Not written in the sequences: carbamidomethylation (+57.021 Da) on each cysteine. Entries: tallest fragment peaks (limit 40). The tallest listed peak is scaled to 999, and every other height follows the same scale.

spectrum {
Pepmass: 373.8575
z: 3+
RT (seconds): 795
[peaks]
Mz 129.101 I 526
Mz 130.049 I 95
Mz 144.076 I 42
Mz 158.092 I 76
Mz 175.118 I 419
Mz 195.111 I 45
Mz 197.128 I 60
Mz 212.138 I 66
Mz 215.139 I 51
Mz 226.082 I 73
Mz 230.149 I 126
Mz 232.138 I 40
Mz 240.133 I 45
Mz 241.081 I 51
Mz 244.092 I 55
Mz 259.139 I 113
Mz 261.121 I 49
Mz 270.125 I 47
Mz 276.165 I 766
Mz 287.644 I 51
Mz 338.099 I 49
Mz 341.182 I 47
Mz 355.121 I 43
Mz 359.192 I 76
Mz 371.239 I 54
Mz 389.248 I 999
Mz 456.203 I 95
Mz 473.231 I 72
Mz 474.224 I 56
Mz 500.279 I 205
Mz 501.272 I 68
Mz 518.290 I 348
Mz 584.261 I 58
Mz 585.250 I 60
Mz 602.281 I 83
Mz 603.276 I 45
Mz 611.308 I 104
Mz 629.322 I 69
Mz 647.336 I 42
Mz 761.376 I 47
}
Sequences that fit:
  TKENEELTR - 0.98
Modifications: none
Calculated mass: 1118.5568 Da
Precursor mass error: -5.4 ppm
Explained intensity: 75%
Bond coverage: 7 of 8
Source protein: Transforming acidic coiled-coil-containing protein 3 (TACC3, Q9Y6A5)
Species: Homo sapiens
Ions assigned:
175.118: y1
276.165: y2
389.248: y3
518.290: y4
647.336: y5
761.376: y6
230.149: b2
359.192: b3
473.231: b4
602.281: b5
158.092: y1-NH3
259.139: y2-NH3
371.239: y3-H2O
500.279: y4-H2O
629.322: y5-H2O
212.138: b2-H2O
341.182: b3-H2O
456.203: b4-NH3
584.261: b5-H2O
585.250: b5-NH3
197.128: internal LT-H2O
215.139: internal LT
226.082: internal EN-H2O
244.092: internal EN

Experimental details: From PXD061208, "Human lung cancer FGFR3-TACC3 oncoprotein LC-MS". Origin (species): Homo sapiens. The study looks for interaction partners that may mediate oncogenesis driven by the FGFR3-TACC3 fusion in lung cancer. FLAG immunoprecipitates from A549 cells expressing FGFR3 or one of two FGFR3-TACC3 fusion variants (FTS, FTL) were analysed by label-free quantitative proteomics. Sample details: strain: A549; material: cell lysate immunoprecipitate; extract: anti-FLAG immunoprecipitation. The sample was digested using trypsin. Note that the data were acquired on Orbitrap Exploris 480 with HCD fragmentation.